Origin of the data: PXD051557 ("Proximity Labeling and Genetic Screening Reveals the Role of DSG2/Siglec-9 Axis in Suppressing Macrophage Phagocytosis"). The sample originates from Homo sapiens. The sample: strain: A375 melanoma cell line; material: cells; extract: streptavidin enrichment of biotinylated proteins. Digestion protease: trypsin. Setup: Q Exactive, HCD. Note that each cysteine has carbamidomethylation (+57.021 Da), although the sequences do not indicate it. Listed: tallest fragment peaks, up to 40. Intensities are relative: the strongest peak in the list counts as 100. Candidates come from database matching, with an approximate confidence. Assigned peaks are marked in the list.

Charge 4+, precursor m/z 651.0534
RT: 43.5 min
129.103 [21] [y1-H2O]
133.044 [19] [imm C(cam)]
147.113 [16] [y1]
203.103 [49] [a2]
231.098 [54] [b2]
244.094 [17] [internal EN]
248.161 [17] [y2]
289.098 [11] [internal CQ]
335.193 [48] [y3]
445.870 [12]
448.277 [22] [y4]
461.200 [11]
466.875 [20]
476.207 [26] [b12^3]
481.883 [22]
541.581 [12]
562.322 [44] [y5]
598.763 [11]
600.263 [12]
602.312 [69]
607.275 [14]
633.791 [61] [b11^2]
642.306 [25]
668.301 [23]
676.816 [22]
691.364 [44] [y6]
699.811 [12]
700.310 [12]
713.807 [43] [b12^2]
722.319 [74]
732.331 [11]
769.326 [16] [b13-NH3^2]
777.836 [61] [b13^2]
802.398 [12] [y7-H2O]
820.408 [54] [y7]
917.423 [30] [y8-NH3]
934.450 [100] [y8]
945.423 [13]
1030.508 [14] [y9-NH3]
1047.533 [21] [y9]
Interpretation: TEENKIQHN(+0.98)GNCQLNEENLSTK (likely, 70%) / TEEN(+0.98)KIQHNGNCQLNEENLSTK (long shot, 15%) / TEENKIQHNGN(+0.98)CQLNEENLSTK (long shot, 10%)
These differ only in where the modification sits.
Organism: Homo sapiens